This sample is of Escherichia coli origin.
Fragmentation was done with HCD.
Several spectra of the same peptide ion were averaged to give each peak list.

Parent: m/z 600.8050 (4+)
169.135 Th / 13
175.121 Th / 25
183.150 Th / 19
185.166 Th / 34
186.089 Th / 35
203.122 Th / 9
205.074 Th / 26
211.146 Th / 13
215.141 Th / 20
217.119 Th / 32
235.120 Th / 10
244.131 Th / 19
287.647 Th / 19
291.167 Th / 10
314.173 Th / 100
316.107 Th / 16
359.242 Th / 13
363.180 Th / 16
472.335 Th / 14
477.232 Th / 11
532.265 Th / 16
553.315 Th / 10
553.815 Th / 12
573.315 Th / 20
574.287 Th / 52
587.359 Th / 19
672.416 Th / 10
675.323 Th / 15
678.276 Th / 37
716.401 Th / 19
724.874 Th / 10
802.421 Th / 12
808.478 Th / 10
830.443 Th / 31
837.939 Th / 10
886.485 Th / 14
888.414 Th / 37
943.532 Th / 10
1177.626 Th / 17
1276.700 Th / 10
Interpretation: GQVKWFNESKGFGFITPADGSK, about even
Ions assigned: y(3)+ 291.167; y(5)+ 477.232; y(6)+ 574.287; y(6)++ 287.647; b(2)+ 186.089; y(2)-NH3+ 217.119